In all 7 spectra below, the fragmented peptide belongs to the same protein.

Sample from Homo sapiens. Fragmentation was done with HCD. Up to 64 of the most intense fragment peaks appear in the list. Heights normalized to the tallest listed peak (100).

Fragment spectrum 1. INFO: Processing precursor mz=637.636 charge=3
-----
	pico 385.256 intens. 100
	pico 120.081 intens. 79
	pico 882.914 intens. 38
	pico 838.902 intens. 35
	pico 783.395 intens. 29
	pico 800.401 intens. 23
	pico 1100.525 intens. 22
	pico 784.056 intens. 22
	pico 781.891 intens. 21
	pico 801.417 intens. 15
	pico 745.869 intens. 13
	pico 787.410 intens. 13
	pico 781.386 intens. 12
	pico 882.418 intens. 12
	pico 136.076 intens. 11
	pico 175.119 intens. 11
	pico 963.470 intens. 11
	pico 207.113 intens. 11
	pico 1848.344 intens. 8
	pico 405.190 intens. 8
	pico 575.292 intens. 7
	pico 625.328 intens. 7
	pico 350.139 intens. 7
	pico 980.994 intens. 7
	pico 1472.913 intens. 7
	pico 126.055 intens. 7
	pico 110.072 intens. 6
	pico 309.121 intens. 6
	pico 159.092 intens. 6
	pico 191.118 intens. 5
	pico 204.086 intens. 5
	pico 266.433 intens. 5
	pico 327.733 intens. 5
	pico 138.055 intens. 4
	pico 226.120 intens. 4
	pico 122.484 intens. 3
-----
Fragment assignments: 110.072 (immonium H) | 120.081 (immonium F) | 136.076 (immonium Y) | 159.092 (immonium W) | 175.119 (y1) | 207.113 (a2) | 226.120 (AGP internal) | 350.139 (b3) | 385.256 (y3) | 745.869 (y13^2) | 781.386 (y14^2) | 781.891 (y14^2+i) | 800.401 (y7) | 838.902 (y15^2) | 882.418 (y16^2) | 963.470 (y8) | 1100.525 (y9)
Matches:
1. FSDAGPHVHYGWGDPIR (99%)

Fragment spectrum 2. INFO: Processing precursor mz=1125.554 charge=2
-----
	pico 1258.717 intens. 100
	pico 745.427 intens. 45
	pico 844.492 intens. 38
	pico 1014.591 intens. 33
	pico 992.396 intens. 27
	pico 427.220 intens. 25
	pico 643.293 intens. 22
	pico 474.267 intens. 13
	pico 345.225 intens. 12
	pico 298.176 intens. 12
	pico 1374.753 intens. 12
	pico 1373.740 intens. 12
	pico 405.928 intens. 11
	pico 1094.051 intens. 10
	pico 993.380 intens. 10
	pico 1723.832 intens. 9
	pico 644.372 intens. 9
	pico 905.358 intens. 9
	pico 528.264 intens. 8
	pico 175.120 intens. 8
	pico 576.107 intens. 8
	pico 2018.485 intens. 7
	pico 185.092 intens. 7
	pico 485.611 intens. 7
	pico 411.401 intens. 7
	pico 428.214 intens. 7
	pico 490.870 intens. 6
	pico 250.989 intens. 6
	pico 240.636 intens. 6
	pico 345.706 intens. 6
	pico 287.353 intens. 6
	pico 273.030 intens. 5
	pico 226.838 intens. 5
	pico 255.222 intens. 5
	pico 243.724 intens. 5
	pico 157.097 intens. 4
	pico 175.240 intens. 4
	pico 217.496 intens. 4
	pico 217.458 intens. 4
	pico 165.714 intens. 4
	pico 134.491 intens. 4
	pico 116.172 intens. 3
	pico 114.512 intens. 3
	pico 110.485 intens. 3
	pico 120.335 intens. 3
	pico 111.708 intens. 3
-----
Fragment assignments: 157.097 (a2) | 175.120 (y1) | 185.092 (b2) | 298.176 (b3) | 345.225 (y3) | 427.220 (b4) | 474.267 (y4) | 528.264 (b5) | 643.293 (b6) | 644.372 (y6) | 745.427 (y7) | 844.492 (y8) | 992.396 (b9) | 1014.591 (y10) | 1258.717 (y12) | 1373.740 (y13) | 1374.753 (y13+i)
Matches:
1. SPLETDSM(ox)DPFGLVTGLEAVR (99%)

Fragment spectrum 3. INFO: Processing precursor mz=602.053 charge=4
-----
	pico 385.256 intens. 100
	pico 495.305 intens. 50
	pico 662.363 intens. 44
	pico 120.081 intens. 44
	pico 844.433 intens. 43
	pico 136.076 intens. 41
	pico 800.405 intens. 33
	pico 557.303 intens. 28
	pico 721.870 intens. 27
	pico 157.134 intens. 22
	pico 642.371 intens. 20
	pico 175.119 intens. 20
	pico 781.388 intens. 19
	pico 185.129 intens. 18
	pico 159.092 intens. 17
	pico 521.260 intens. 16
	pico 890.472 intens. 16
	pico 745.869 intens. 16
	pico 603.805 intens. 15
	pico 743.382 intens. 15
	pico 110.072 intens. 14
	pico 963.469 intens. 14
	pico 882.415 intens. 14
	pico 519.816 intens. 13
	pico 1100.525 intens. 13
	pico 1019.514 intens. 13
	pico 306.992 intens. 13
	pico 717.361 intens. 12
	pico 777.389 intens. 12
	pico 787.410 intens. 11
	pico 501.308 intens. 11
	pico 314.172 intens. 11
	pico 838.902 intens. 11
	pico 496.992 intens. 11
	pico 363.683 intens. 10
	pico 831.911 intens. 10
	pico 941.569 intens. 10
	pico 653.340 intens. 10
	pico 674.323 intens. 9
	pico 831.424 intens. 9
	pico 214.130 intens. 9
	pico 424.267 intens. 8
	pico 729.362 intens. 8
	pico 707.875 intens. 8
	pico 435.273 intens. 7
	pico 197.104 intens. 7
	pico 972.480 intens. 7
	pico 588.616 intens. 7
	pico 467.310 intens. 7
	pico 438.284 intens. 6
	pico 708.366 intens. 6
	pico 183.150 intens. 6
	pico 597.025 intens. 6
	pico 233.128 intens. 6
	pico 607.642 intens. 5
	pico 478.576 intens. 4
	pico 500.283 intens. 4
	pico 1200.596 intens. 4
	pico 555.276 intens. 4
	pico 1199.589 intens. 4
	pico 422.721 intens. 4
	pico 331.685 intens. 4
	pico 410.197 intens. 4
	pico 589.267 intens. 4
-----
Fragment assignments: 110.072 (immonium H) | 120.081 (immonium F) | 136.076 (immonium Y) | 157.134 (LA-CO internal) | 159.092 (immonium W) | 175.119 (y1) | 185.129 (LA internal) | 197.104 (b2-NH3) | 214.130 (b2) | 363.683 (y6-NH3^2) | 385.256 (y3) | 422.721 (b8^2) | 424.267 (b4) | 438.284 (RPLA internal) | 467.310 (a5) | 478.576 (y12^3) | 495.305 (b5) | 500.283 (y4) | 521.260 (y14^3) | 557.303 (y5) | 588.616 (y16^3) | 603.805 (b12^2) | 642.371 (b6) | 653.340 (b13^2) | 674.323 (b19^3) | 717.361 (y12^2) | 721.870 (b14^2) | 743.382 (y6) | 745.869 (y13^2) | 781.388 (y14^2) | 800.405 (y7) | 831.911 (b16^2) | 838.902 (y15^2) | 844.433 (b8) | 882.415 (y16^2) | 963.469 (y8) | 1100.525 (y9) | 1199.589 (y10) | 1200.596 (y10+i)
Matches:
1. GRPLAFSDAGPHVHYGWGDPIR (99%)

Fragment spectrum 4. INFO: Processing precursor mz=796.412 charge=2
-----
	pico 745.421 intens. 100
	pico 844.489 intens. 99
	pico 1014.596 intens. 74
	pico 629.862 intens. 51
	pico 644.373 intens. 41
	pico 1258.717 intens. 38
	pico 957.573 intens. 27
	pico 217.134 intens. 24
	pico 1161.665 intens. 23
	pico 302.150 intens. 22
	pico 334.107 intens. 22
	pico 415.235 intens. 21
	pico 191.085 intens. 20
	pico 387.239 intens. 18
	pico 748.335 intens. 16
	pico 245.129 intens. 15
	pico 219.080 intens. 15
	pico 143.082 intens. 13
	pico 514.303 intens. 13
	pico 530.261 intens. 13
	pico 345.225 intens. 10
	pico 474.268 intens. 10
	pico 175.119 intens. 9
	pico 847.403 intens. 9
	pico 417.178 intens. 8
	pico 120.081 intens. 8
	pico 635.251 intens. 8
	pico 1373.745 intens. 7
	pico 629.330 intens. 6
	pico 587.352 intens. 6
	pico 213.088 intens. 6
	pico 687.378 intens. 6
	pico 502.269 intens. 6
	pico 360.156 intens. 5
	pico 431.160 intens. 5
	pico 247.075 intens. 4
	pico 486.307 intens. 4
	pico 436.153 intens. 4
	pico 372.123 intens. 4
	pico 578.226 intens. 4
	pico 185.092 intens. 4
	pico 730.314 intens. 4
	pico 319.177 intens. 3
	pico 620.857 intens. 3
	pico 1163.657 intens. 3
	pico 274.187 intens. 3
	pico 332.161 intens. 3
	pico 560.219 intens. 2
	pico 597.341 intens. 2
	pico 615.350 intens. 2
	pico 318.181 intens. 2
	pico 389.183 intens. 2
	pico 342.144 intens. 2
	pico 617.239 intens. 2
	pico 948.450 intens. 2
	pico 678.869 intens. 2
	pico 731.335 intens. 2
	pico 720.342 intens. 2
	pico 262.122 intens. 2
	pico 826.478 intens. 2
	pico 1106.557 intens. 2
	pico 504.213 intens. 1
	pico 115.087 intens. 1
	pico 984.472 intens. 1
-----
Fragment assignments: 120.081 (immonium F) | 175.119 (y1) | 185.092 (DP-CO internal) | 191.085 (a2) | 213.088 (DP internal) | 217.134 (PF-CO internal) | 219.080 (b2) | 245.129 (PF internal) | 247.075 (MD internal) | 274.187 (y2) | 302.150 (PFG internal) | 318.181 (FGL internal) | 334.107 (b3) | 345.225 (y3) | 360.156 (DPF internal) | 415.235 (PFGL internal) | 417.178 (DPFG internal) | 431.160 (b4) | 474.268 (y4) | 514.303 (PFGLV internal) | 560.219 (b5-H2O) | 578.226 (b5) | 587.352 (y5) | 615.350 (PFGLVT internal) | 617.239 (b6-H2O) | 620.857 (y12-H2O^2) | 629.862 (y12^2) | 635.251 (b6) | 644.373 (y6) | 687.378 (y13^2) | 720.342 (a7) | 745.421 (y7) | 748.335 (b7) | 826.478 (y8-H2O) | 844.489 (y8) | 847.403 (b8) | 948.450 (b9) | 957.573 (y9) | 1014.596 (y10) | 1161.665 (y11) | 1258.717 (y12) | 1373.745 (y13)
Matches:
1. SMDPFGLVTGLEAVR (99%)

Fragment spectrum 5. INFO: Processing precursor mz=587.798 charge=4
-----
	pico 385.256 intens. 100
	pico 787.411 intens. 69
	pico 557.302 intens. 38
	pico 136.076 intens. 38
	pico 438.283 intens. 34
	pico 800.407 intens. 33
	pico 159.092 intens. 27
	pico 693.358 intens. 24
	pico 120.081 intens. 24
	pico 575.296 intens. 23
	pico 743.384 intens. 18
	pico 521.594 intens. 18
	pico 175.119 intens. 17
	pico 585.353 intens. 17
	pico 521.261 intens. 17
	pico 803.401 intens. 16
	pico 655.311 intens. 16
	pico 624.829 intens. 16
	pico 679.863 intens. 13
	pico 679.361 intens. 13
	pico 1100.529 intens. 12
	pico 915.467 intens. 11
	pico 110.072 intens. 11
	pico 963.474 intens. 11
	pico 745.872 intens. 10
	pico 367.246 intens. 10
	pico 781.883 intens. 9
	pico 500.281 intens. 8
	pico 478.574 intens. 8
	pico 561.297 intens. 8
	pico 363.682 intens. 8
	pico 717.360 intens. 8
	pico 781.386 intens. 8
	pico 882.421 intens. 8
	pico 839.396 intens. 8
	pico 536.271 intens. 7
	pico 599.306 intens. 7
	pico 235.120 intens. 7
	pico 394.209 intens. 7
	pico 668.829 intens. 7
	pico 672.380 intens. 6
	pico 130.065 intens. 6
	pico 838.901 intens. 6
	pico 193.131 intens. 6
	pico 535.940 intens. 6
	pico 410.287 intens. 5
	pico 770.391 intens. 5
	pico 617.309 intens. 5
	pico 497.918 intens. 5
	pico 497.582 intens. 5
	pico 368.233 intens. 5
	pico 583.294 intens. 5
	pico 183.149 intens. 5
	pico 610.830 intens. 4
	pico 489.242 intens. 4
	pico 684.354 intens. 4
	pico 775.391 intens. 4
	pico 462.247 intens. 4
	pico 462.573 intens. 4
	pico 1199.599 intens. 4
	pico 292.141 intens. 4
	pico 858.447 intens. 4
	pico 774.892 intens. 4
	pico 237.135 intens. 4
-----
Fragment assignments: 110.072 (immonium H) | 120.081 (immonium F) | 136.076 (immonium Y) | 159.092 (immonium W) | 175.119 (y1) | 193.131 (y3^2) | 235.120 (PH internal) | 237.135 (b2-NH3) | 292.141 (GPH internal) | 363.682 (y6-NH3^2) | 367.246 (b3) | 368.233 (y3-NH3) | 385.256 (y3) | 394.209 (b7^2) | 410.287 (a4) | 438.283 (b4) | 462.573 (b13^3) | 478.574 (y12^3) | 497.582 (y13^3) | 497.918 (y13^3+i) | 500.281 (y4) | 521.261 (y14^3) | 521.594 (y14^3+i) | 535.940 (b15^3) | 536.271 (b15^3+i) | 557.302 (y5) | 575.296 (b11^2) | 583.294 (precursor-H2O^4) | 585.353 (b5) | 624.829 (b12^2) | 655.311 (b18^3) | 668.829 (y11^2) | 672.380 (b6) | 684.354 (b13-H2O^2) | 693.358 (b13^2) | 717.360 (y12^2) | 743.384 (y6) | 745.872 (y13^2) | 770.391 (b7-NH3) | 774.892 (b14^2) | 775.391 (b14^2+i) | 781.386 (y14^2) | 781.883 (y14^2+i) | 787.411 (b7) | 800.407 (y7) | 803.401 (b15^2) | 838.901 (y15^2) | 839.396 (y15^2+i) | 858.447 (b8) | 882.421 (y16^2) | 915.467 (b9) | 963.474 (y8) | 1100.529 (y9) | 1199.599 (y10)
Matches:
1. RPLAFSDAGPHVHYGWGDPIR (99%)

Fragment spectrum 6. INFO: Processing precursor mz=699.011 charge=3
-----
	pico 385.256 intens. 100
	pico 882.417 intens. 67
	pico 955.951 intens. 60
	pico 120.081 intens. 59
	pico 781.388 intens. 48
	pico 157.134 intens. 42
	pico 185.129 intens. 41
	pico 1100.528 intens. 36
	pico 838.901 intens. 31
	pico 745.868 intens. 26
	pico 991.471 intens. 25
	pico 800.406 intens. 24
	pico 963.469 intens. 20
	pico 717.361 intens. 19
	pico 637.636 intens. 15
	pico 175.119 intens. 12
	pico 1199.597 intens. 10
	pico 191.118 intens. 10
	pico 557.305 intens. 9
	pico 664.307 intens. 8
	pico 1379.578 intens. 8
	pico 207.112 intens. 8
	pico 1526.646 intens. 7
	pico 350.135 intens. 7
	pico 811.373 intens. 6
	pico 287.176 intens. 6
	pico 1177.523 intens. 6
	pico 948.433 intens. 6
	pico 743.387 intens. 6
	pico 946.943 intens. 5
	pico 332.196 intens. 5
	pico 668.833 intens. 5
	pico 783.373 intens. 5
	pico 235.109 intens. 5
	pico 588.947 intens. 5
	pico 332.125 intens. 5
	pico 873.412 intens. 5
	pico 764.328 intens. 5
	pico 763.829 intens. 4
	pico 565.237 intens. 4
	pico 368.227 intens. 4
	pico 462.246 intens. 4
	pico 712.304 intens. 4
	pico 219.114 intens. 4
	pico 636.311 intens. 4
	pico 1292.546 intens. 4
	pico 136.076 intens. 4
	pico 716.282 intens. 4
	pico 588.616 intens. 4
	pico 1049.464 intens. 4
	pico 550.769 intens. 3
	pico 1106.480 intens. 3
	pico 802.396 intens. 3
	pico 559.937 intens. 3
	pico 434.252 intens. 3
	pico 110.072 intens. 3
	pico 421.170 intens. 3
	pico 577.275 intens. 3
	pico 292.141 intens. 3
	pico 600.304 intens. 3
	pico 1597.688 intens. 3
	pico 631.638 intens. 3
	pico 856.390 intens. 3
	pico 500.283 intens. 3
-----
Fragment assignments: 110.072 (immonium H) | 120.081 (immonium F) | 136.076 (immonium Y) | 157.134 (a2) | 175.119 (y1) | 185.129 (b2) | 191.118 (AF-CO internal) | 207.112 (FS-CO internal) | 219.114 (AF internal) | 235.109 (FS internal) | 292.141 (GPH internal) | 332.125 (FSD-H2O internal) | 332.196 (b3) | 350.135 (FSD internal) | 368.227 (y3-NH3) | 385.256 (y3) | 421.170 (AFSD internal) | 500.283 (y4) | 550.769 (y9^2) | 557.305 (y5) | 588.616 (y16^3) | 588.947 (y16^3+i) | 600.304 (y10^2) | 637.636 (y17^3) | 668.833 (y11^2) | 717.361 (y12^2) | 743.387 (y6) | 745.868 (y13^2) | 781.388 (y14^2) | 783.373 (y7-NH3) | 800.406 (y7) | 838.901 (y15^2) | 873.412 (y16-H2O^2) | 882.417 (y16^2) | 946.943 (y17-H2O^2) | 955.951 (y17^2) | 963.469 (y8) | 991.471 (y18^2) | 1100.528 (y9) | 1199.597 (y10)
Matches:
1. LAFSDAGPHVHYGWGDPIR (99%)

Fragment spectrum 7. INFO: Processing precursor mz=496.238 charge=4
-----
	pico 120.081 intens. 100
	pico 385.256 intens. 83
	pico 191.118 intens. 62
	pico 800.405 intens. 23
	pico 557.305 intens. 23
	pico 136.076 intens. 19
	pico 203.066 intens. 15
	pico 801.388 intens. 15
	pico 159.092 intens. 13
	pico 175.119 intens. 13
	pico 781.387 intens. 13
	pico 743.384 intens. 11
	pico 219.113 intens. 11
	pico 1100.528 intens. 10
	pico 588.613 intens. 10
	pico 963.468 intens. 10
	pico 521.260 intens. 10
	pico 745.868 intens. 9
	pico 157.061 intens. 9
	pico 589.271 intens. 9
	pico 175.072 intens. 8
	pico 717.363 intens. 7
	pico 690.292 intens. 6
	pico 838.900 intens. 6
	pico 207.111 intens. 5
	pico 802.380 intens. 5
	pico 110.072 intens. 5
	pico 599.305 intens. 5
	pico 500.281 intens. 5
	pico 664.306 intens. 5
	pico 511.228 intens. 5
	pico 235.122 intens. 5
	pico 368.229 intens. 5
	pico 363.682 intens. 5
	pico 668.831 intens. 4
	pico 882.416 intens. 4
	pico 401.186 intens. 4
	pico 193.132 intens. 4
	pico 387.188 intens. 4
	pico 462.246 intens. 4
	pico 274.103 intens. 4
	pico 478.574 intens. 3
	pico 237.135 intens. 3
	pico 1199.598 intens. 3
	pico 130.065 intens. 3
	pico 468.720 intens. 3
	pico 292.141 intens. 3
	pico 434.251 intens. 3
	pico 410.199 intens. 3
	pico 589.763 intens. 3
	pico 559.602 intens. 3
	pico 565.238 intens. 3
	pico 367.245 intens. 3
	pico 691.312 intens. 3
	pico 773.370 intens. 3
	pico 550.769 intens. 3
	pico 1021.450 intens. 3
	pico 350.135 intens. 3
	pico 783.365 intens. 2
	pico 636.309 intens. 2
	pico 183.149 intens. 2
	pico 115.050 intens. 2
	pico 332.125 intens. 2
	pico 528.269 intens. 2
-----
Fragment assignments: 110.072 (immonium H) | 120.081 (immonium F) | 136.076 (immonium Y) | 159.092 (immonium W) | 175.072 (SD-CO internal) | 175.119 (y1) | 191.118 (a2) | 193.132 (y3^2) | 203.066 (SD internal) | 219.113 (b2) | 237.135 (HV internal) | 274.103 (SDA internal) | 292.141 (GPH internal) | 332.125 (FSD-H2O internal) | 350.135 (FSD internal) | 363.682 (y6-NH3^2) | 367.245 (y3-H2O) | 368.229 (y3-NH3) | 385.256 (y3) | 478.574 (y12^3) | 500.281 (y4) | 521.260 (y14^3) | 550.769 (y9^2) | 557.305 (y5) | 559.602 (y15^3) | 588.613 (y16^3) | 668.831 (y11^2) | 717.363 (y12^2) | 743.384 (y6) | 745.868 (y13^2) | 781.387 (y14^2) | 800.405 (y7) | 838.900 (y15^2) | 882.416 (b9) | 963.468 (y8) | 1100.528 (y9) | 1199.598 (y10)
Matches:
1. AFSDAGPHVHYGWGDPIR (99%)

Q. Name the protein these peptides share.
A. Fibroblast growth factor 19 (FGF19, O95750).

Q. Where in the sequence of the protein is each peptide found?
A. GRPLAFSDAGPHVHYGWGDPIR (22-43), RPLAFSDAGPHVHYGWGDPIR (23-43), LAFSDAGPHVHYGWGDPIR (25-43), AFSDAGPHVHYGWGDPIR (26-43), FSDAGPHVHYGWGDPIR (27-43), SPLETDSMDPFGLVTGLEAVR (190-210), SMDPFGLVTGLEAVR (196-210).

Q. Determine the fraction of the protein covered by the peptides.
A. 20% coverage, from 43 of 216 residues.